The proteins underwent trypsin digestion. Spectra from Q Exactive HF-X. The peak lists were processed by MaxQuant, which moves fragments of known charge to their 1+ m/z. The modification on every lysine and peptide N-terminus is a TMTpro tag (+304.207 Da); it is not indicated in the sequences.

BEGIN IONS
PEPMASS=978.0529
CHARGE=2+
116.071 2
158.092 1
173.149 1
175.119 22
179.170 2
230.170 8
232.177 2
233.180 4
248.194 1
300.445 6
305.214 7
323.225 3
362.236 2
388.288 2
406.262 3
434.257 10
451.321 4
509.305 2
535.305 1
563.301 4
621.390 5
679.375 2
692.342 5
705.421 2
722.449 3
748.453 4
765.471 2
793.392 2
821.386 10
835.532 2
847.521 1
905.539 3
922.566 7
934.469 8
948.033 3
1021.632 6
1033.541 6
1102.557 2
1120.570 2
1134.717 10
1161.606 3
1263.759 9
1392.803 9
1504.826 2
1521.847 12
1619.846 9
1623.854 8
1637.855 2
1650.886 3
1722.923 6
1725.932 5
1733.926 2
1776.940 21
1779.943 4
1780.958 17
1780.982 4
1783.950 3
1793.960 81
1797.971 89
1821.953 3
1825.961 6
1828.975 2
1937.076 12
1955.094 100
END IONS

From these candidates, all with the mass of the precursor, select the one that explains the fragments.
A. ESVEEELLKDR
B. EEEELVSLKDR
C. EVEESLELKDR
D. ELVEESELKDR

Best fit: B
Series b and y, matched ions: 7 for A, 17 for B, 7 for C and 7 for D.

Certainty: 99%
Fragment annotation: y(1) at 175.119, y(3) at 722.449, y(4) at 835.532, y(5) at 922.566, y(6) at 1021.632, y(7) at 1134.717, y(8) at 1263.759, y(9) at 1392.803, y(10) at 1521.847, b(1) at 434.257, b(2) at 563.301, b(3) at 692.342, b(4) at 821.386, b(5) at 934.469, b(6) at 1033.541, b(7) at 1120.570, b(10) at 1780.982, y(1)-17 at 158.092, y(3)-17 at 705.421, y(5)-17 at 905.539, y(10)-17 at 1504.826, b(7)-18 at 1102.557, a(1) at 406.262, a(2) at 535.305, a(4) at 793.392, parent at 1955.094, int. SLKD at 748.453, tag ion at 305.214